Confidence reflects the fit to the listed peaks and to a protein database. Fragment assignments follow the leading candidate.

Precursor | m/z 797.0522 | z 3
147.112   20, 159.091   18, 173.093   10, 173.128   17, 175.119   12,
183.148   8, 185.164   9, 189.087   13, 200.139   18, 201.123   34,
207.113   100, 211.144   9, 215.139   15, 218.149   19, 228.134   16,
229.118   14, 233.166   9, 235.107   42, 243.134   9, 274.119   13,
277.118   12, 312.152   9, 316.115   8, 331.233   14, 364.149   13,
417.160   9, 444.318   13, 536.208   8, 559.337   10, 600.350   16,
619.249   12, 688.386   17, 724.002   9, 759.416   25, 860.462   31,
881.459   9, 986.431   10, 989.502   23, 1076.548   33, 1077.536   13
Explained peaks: 147.112 [y1+]; 218.149 [y2+]; 331.233 [y3+]; 444.318 [y4+]; 559.337 [y5+]; 688.386 [y6+]; 759.416 [y7+]; 860.462 [y8+]; 989.502 [y9+]; 1076.548 [y10+]; 235.107 [b2+]; 364.149 [b3+]; 200.139 [y2-H2O+]; 201.123 [y2-NH3+]; 619.249 [b5-H2O+]; 207.113 [a2+]; 173.093 [int. TA]; 189.087 [int. TS]; 215.139 [int. IT]; 229.118 [int. DI]; 274.119 [int. SW]; 277.118 [int. FE]; 316.115 [int. AED]; 417.160 [int. TAED]; 159.091 [Imm-W]
Peptide call: SFESWFDITSLSETAEDIIAK
Match probability: 99%
Alternatives: none found
Mods: none
Chemical formula: C108H161N23O38
Calculated mass: 2388.1373 Da
Cleavages seen: 12 of 20
Source protein: Lymphoid-specific helicase (HELLS, Q9NRZ9)
Residues: 410-430
Protein's organism: Homo sapiens
Measured neutral mass: 2388.135 Da

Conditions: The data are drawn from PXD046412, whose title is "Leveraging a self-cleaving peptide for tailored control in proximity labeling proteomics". The sample originates from Homo sapiens. Sample details: material: cells; extract: streptavidin pull-down of biotinylated proteins. Proteins were subjected to digestion with trypsin. The instrument used was Q Exactive HF. Fragment peaks have been charge-reduced to 1+ wherever their charge could be determined.